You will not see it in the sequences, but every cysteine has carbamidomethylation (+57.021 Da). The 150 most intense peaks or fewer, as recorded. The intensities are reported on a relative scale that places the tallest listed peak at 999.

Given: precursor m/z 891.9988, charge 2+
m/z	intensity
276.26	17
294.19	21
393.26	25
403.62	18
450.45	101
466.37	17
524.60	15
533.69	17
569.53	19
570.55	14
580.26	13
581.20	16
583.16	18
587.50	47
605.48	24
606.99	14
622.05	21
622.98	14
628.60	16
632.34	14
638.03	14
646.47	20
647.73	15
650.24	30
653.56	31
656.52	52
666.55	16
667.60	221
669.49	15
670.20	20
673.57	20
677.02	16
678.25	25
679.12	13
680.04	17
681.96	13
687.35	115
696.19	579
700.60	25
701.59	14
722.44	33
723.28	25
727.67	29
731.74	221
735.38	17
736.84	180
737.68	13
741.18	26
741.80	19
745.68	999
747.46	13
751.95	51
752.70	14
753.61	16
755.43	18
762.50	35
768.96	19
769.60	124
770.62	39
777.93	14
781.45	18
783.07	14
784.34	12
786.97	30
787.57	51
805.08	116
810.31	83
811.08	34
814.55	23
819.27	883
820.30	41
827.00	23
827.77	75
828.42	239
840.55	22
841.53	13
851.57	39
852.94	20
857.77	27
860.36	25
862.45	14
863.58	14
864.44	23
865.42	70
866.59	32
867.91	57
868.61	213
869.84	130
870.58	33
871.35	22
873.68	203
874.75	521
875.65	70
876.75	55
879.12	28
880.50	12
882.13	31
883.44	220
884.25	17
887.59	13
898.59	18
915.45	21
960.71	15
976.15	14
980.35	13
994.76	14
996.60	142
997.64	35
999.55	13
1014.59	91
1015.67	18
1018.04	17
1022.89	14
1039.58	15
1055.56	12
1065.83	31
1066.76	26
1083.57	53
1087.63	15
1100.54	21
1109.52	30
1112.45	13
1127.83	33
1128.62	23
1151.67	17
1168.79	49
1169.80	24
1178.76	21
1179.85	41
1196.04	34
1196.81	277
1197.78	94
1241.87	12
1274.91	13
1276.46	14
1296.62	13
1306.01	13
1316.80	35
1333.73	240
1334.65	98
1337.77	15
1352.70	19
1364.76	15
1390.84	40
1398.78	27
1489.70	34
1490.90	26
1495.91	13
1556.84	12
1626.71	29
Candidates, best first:
1. RNNGTLLVQSLHGVFK (99%)
Mods: none | Molecular formula: C79H131N25O22 | Mass error: -3.9 ppm | Bond coverage: 11 of 15 | Measured neutral mass: 1781.983 Da
Interpreted peaks:
y(2)	294.19
y(3)	393.26
y(4)	450.45
y(5)	587.50
y(6)	700.60
y(7)	787.57
y(9)	1014.59
y(10)	1127.83
y(13)	1398.78
b(6)	656.52
b(7)	769.60
b(8)	868.61
b(9)	996.60
b(10)	1083.57
b(11)	1196.81
b(12)	1333.73
b(12)++	667.60
b(13)	1390.84
b(13)++	696.19
b(14)++	745.68
b(15)++	819.27
y(15)-H2O++	805.08
b(8)-NH3	851.57
b(11)-H2O	1178.76
b(11)-NH3	1179.85
b(12)-NH3	1316.80
a(11)	1168.79
p-H2O++	883.44
y(6) isotope	701.59
y(9) isotope	1015.67
b(11) isotope	1197.78
b(12) isotope	1334.65

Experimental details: Cleaved with trypsin. Instrument = LTQ Orbitrap; fragmentation = CID. Expect fragment mass errors of up to 0.5 m/z.